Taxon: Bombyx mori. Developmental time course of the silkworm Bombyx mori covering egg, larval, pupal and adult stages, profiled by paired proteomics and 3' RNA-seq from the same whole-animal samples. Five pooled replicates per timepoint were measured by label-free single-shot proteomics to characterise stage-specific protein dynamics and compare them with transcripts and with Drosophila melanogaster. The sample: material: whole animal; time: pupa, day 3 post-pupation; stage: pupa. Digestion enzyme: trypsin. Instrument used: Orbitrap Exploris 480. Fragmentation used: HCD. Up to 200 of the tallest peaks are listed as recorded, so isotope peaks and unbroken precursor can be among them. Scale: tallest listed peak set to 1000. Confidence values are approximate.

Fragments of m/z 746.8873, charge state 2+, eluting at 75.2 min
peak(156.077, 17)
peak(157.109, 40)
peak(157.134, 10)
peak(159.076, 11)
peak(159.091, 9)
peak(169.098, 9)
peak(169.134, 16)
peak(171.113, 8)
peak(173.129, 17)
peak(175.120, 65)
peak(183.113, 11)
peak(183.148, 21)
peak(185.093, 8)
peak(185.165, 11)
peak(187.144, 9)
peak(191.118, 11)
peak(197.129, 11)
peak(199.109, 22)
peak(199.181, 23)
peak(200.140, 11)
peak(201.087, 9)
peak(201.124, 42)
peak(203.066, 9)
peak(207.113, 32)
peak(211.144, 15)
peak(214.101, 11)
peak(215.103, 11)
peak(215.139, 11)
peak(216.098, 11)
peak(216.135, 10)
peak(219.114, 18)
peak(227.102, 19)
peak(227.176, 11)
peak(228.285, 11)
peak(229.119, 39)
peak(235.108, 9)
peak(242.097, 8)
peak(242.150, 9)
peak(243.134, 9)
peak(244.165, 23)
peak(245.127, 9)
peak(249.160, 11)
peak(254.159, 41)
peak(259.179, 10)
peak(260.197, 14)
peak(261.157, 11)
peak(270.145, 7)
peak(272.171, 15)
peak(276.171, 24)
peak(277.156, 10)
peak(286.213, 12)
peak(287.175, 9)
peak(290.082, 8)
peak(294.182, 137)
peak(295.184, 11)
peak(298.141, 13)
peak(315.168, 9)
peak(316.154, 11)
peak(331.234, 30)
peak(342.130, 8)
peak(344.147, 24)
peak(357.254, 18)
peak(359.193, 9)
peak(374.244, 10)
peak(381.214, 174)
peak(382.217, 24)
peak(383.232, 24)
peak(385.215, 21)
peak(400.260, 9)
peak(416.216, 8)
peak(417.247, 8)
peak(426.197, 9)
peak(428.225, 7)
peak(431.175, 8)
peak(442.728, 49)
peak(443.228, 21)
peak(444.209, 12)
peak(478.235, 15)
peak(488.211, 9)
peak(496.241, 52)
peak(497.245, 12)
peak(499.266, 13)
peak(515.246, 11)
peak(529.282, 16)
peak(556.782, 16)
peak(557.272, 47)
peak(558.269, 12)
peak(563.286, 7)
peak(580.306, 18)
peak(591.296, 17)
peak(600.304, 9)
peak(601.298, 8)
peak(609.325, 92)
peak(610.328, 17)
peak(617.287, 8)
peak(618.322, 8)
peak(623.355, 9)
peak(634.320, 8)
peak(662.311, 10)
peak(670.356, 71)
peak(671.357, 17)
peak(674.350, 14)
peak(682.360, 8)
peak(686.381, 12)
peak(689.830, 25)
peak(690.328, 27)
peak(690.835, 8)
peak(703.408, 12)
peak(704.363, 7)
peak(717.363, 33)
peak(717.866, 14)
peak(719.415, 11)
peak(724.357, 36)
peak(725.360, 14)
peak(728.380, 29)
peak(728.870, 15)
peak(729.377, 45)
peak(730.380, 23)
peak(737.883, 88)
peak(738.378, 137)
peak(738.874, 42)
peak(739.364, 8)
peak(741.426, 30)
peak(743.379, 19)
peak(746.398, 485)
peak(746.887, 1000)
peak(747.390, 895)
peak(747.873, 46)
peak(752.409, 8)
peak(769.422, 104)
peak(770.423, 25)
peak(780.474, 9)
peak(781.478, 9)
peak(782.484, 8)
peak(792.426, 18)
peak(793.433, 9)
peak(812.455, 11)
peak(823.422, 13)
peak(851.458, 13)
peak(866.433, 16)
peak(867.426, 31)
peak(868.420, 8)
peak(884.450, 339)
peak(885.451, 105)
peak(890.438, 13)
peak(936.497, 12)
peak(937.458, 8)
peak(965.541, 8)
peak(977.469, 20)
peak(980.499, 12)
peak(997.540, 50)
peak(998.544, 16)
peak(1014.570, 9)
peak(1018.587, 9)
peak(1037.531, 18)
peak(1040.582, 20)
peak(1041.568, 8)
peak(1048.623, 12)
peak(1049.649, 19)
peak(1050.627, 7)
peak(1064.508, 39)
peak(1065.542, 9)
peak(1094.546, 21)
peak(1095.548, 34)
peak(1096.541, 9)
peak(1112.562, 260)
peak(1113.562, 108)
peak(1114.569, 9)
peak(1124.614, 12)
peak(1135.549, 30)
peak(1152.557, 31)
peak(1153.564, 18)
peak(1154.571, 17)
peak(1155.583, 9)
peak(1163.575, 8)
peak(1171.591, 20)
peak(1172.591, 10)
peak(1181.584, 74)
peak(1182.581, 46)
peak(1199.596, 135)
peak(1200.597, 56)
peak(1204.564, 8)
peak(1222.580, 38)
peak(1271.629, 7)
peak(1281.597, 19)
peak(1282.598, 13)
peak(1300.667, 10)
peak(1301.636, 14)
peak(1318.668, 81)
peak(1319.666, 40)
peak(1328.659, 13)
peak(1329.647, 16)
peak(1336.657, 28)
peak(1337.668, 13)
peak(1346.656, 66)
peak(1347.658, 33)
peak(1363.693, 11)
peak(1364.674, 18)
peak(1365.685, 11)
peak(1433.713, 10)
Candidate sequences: {"RPSSELVDLDSFK": "high"}
Modified residues: none; Chemical formula: C65H105N17O23; Theoretical neutral mass: 1491.7569 Da; Precursor error: +2.1 ppm; Share of listed intensity explained: 70%; Measured neutral mass: 1491.760 Da; Order not fixed by the main ion series: none
Fragment assignments: {"185.093": "PS internal", "201.124": "DL-CO internal", "203.066": "DS internal", "207.113": "SF-CO internal", "215.103": "VD internal", "215.139": "EL-CO internal", "229.119": "DL internal", "235.108": "SF internal", "243.134": "EL internal", "254.159": "b2", "276.171": "y2-H2O", "277.156": "y2-NH3", "294.182": "y2", "295.184": "y2 isotope", "298.141": "LDS-H2O internal", "316.154": "LDS internal", "344.147": "DLD internal", "381.214": "y3", "382.217": "y3 isotope", "385.215": "b7²⁺", "428.225": "b4", "431.175": "DLDS internal", "442.728": "b8²⁺", "443.228": "b8²⁺ isotope", "478.235": "y4-H2O", "496.241": "y4", "497.245": "y4 isotope", "499.266": "b9²⁺", "556.782": "b10²⁺", "557.272": "b5", "591.296": "b11-H2O²⁺", "600.304": "b11²⁺", "609.325": "y5", "610.328": "y5 isotope", "670.356": "b6", "671.357": "b6 isotope", "724.357": "y6", "725.360": "y6 isotope", "737.883": "precursor-H2O²⁺", "738.378": "precursor-NH3²⁺", "738.874": "precursor-NH3²⁺ isotope", "741.426": "a7", "746.887": "precursor²⁺", "747.390": "precursor²⁺ isotope", "752.409": "b7-NH3", "769.422": "b7", "770.423": "b7 isotope", "823.422": "y7", "866.433": "b8-H2O", "867.426": "b8-NH3", "884.450": "b8", "885.451": "b8 isotope", "936.497": "y8", "980.499": "b9-NH3", "997.540": "b9", "998.544": "b9 isotope", "1065.542": "y9", "1094.546": "b10-H2O", "1095.548": "b10-NH3", "1112.562": "b10", "1113.562": "b10 isotope", "1114.569": "b10 2nd isotope", "1135.549": "y10-NH3", "1171.591": "a11", "1172.591": "a11 isotope", "1181.584": "b11-H2O", "1182.581": "b11-H2O isotope", "1199.596": "b11", "1200.597": "b11 isotope", "1222.580": "y11-NH3", "1318.668": "y12-H2O", "1319.666": "y12-H2O isotope", "1328.659": "b12-H2O", "1329.647": "b12-NH3", "1336.657": "y12", "1337.668": "y12 isotope", "1346.656": "b12", "1347.658": "b12 isotope"}